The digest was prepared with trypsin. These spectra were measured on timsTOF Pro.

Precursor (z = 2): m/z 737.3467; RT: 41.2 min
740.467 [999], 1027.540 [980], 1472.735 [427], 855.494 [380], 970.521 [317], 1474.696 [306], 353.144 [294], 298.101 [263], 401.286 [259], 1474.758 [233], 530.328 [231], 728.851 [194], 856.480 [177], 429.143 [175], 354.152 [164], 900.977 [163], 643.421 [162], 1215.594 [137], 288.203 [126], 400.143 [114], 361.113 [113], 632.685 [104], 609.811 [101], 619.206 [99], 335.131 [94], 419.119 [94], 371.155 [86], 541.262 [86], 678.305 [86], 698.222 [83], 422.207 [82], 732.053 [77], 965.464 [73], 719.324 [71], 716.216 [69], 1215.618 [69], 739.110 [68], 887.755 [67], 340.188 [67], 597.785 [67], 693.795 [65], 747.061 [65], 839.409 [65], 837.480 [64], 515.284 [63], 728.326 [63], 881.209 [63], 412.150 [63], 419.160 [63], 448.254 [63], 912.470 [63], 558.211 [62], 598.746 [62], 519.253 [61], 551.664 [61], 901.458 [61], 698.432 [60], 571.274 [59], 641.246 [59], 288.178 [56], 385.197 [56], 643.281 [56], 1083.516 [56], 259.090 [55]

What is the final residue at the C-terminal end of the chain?
It is arginine (R).

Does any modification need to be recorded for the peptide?
No, nothing to report.

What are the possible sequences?
EEGMGDDPLEILR, probability 99%

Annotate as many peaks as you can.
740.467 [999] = y6+, 1027.540 [980] = y9+, 1472.735 [427] = unassigned, 855.494 [380] = y7+, 970.521 [317] = y8+, 1474.696 [306] = unassigned, 353.144 [294] = unassigned, 298.101 [263] = b3-H2O+, 401.286 [259] = y3+, 1474.758 [233] = unassigned, 530.328 [231] = y4+, 728.851 [194] = unassigned, 856.480 [177] = unassigned, 429.143 [175] = b4-H2O+, 354.152 [164] = unassigned, 900.977 [163] = unassigned, 643.421 [162] = y5+, 1215.594 [137] = y11+, 288.203 [126] = y2+, 400.143 [114] = unassigned, 361.113 [113] = unassigned, 632.685 [104] = unassigned, 609.811 [101] = unassigned, 619.206 [99] = b6+, 335.131 [94] = unassigned, 419.119 [94] = unassigned, 371.155 [86] = unassigned, 541.262 [86] = unassigned, 678.305 [86] = unassigned, 698.222 [83] = unassigned, 422.207 [82] = unassigned, 732.053 [77] = unassigned, 965.464 [73] = unassigned, 719.324 [71] = unassigned, 716.216 [69] = b7-H2O+, 1215.618 [69] = unassigned, 739.110 [68] = unassigned, 887.755 [67] = unassigned, 340.188 [67] = int(PLE), 597.785 [67] = unassigned, 693.795 [65] = unassigned, 747.061 [65] = unassigned, 839.409 [65] = unassigned, 837.480 [64] = y7-H2O+, 515.284 [63] = unassigned, 728.326 [63] = unassigned, 881.209 [63] = unassigned, 412.150 [63] = unassigned, 419.160 [63] = unassigned, 448.254 [63] = unassigned, 912.470 [63] = unassigned, 558.211 [62] = unassigned, 598.746 [62] = unassigned, 519.253 [61] = unassigned, 551.664 [61] = unassigned, 901.458 [61] = unassigned, 698.432 [60] = unassigned, 571.274 [59] = y10-NH3++, 641.246 [59] = unassigned, 288.178 [56] = unassigned, 385.197 [56] = unassigned, 643.281 [56] = unassigned, 1083.516 [56] = unassigned, 259.090 [55] = b2+

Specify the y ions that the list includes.
y2, y3, y4, y5, y6, y7, y8, y9 and y11.

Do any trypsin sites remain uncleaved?
There are none.

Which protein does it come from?
Nicotinate-nucleotide--dimethylbenzimidazole phosphoribosyltransferase (CCNA_01367, A0A0H3C745), residues 185 to 197.